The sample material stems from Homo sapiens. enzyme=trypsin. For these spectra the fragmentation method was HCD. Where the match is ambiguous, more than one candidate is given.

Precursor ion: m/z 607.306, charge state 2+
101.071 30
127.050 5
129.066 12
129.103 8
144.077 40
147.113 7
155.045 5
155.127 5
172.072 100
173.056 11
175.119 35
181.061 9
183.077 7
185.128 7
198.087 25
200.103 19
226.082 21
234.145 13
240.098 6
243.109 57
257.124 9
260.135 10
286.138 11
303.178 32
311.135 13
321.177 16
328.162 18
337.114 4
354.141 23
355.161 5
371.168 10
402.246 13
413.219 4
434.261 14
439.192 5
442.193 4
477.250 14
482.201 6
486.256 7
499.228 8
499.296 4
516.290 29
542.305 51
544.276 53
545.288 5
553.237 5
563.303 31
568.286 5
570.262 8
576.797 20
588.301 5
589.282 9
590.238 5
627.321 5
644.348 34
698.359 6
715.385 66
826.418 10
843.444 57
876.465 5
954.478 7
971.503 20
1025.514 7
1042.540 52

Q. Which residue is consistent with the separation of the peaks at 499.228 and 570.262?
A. The distance between the peaks is 71.034, which fits the residue mass of alanine (A), 71.037.

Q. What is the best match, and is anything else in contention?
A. (+43.01)-QAQQAQNVQR (0.99)

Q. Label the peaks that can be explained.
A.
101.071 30 immonium Q
127.050 5 ?
129.066 12 ?
129.103 8 ?
144.077 40 a1+
147.113 7 ?
155.045 5 ?
155.127 5 ?
172.072 100 b1+
173.056 11 ?
175.119 35 y1+
181.061 9 ?
183.077 7 ?
185.128 7 ?
198.087 25 ?
200.103 19 int. AQ
226.082 21 b2-NH3+
234.145 13 ?
240.098 6 ?
243.109 57 b2+
257.124 9 int. QQ
260.135 10 ?
286.138 11 ?
303.178 32 y2+
311.135 13 ?
321.177 16 ?
328.162 18 int. AQQ
337.114 4 ?
354.141 23 b3-NH3+
355.161 5 ?
371.168 10 b3+
402.246 13 y3+
413.219 4 ?
434.261 14 ?
439.192 5 ?
442.193 4 ?
477.250 14 ?
482.201 6 b4-NH3+
486.256 7 y8++
499.228 8 b4+
499.296 4 ?
516.290 29 y4+
542.305 51 ?
544.276 53 ?
545.288 5 ?
553.237 5 b5-NH3+
563.303 31 ?
568.286 5 ?
570.262 8 b5+
576.797 20 ?
588.301 5 ?
589.282 9 ?
590.238 5 ?
627.321 5 y5-NH3+
644.348 34 y5+
698.359 6 y6-NH3+
715.385 66 y6+
826.418 10 y7-NH3+
843.444 57 y7+
876.465 5 ?
954.478 7 y8-NH3+
971.503 20 y8+
1025.514 7 y9-NH3+
1042.540 52 y9+

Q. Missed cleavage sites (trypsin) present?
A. Missed sites: 0.